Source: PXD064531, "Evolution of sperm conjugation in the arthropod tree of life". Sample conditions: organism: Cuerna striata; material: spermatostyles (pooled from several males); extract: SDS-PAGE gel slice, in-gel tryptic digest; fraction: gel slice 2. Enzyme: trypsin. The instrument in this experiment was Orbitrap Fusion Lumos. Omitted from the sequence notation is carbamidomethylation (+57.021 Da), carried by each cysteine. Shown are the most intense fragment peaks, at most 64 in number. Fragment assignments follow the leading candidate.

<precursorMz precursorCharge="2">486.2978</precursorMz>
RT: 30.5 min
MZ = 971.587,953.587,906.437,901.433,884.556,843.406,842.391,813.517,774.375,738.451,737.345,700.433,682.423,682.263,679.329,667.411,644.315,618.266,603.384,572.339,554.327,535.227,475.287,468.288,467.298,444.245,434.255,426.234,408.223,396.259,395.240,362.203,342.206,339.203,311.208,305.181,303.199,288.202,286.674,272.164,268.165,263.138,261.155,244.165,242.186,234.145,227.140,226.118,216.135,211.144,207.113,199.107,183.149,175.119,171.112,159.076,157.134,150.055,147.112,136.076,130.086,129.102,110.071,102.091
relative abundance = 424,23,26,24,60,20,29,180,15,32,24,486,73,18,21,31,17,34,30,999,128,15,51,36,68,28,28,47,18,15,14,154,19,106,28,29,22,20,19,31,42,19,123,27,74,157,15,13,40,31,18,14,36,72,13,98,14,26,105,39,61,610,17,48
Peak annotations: y1 +K 147.112; y2 +S 234.145; y3 +A 305.181; y4 +G 362.203; y5 +I 475.287; y6 +P 572.339; y6²⁺ 286.674; y7 +K 700.433; y8 +I 813.517; y9 +A 884.556; b2 +SA 159.076; b3 +I 272.164; b7 667.411; b8 +A 738.451; y1-H2O 129.102; y1-NH3 130.086; y2-H2O 216.135; y6-H2O 554.327; y7-H2O 682.423; y7-NH3²⁺ 342.206; a3 244.165; parent 971.587; int. IG 171.112; int. PI-CO 183.149; int. PI 211.144; int. IK 242.186; int. PIG 268.165; int. PIGA 339.203; int. KPIG 396.259; int. PIGAS 426.234
Proposed sequence: SAIKPIGASK (confidence 0.99)
Formula: C43H78N12O13 | Calculated monoisotopic mass: 970.5811 Da | Mass error: -0.1 ppm | Share of listed intensity explained: 81% | Bonds covered: 9 of 9 | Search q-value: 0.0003 | Measured neutral mass: 970.581 Da | Residues whose order the peaks leave open: none